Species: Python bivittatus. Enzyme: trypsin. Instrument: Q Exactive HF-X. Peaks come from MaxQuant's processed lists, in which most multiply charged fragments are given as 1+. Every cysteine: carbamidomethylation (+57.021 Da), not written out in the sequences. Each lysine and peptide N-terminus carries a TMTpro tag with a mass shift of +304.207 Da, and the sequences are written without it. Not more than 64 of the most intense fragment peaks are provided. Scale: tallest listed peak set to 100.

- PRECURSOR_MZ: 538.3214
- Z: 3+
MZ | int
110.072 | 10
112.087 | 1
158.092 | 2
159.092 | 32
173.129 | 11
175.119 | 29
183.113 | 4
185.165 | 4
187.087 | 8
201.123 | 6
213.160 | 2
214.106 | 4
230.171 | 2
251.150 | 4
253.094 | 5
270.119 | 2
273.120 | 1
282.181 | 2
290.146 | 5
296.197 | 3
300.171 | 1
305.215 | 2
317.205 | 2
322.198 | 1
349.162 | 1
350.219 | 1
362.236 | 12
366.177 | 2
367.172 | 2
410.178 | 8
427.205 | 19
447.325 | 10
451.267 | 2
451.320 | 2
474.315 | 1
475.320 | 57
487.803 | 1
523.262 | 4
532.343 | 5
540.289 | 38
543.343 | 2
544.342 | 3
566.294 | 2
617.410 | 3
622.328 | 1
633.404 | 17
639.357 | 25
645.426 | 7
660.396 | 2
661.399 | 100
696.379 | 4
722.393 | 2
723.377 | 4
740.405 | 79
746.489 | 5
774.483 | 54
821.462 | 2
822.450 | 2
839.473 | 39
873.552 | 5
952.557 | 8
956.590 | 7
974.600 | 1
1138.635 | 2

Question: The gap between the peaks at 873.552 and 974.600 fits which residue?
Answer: A gap of 101.048 fits threonine (T), residue mass 101.048.

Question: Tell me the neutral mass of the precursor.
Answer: Take the m/z, subtract 1.00728, multiply what remains by 3, and you get 1611.942 Da.

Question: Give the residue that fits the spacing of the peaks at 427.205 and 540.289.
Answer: Spacing 113.084 -> leucine or isoleucine (L/I), residue mass 113.084.

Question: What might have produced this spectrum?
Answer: GLWLVTVLHDR [99%]

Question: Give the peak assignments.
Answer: b3 (661.40), y6 (740.41), b2 (475.32), b4 (774.48), y7 (839.47), y4 (540.29), immonium W (159.09), y1 (175.12), y5 (639.36), y3 (427.21), a3 (633.40), b1 (362.24), internal-VT-CO (173.13), a2 (447.33), immonium H (110.07), y8 (952.56), y3-NH3 (410.18), b6-H2O (956.59), internal-VT (201.12), b5 (873.55), internal-HD (253.09), y2 (290.15), a4 (746.49), internal-LV-CO (185.17), internal-LH (251.15), y6-NH3 (723.38), y4-NH3 (523.26), y3²⁺ (214.11), internal-VT-H2O (183.11), internal-LHD (366.18), y7-NH3 (822.45), intact tag (305.22), y7-H2O (821.46), y6-H2O (722.39), internal-TVLH (451.27), internal-LV (213.16), y9 (1138.64), y1-NH3 (158.09), y5-NH3 (622.33), b6 (974.60), internal-VLH (350.22), y2-NH3 (273.12), internal-LW (300.17), immonium R-NH3 (112.09)

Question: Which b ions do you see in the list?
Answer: b1, b2, b3, b4, b5 and b6.